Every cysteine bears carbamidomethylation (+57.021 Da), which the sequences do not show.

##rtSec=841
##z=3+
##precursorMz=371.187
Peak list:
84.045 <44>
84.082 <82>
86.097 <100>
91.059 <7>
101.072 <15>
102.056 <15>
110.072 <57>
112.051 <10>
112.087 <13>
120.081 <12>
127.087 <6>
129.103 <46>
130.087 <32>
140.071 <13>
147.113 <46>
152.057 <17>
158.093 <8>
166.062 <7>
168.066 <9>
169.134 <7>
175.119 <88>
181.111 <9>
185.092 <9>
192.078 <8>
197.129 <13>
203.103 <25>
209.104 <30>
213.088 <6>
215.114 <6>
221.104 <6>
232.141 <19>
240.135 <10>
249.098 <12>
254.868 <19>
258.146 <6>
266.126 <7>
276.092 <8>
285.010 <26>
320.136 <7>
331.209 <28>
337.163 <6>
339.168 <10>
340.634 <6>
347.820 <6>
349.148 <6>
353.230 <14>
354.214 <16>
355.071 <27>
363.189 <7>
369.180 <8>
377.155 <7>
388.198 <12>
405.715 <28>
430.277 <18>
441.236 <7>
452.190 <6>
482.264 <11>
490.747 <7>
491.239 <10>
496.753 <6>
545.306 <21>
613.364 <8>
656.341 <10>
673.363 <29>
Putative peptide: TEAHQDVVGR
Confidence: confident, 99%
Calculated mass: 1110.5418 Da; Cleavages seen: 8 of 9; Organism: Homo sapiens
Peak identities:
m/z 84.05: immonium E-H2O
m/z 101.07: immonium Q
m/z 102.06: immonium E
m/z 110.07: immonium H
m/z 112.09: immonium R-NH3
m/z 158.09: y1-NH3
m/z 175.12: y1
m/z 203.10: a2
m/z 213.09: b2-H2O
m/z 215.11: y2-NH3
m/z 232.14: y2
m/z 331.21: y3
m/z 337.16: internal-AHQ
m/z 405.72: y7++
m/z 430.28: y4
m/z 441.24: y8++
m/z 452.19: internal-AHQD
m/z 496.75: y9-H2O++
m/z 545.31: y5
m/z 656.34: y6-NH3
m/z 673.36: y6

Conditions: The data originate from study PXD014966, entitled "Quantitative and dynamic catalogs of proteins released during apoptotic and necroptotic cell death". This one is from Homo sapiens. Conditions of this sample: time: 3 h; method: label-free. Proteolysis: trypsin. Precursor fragmentation: HCD.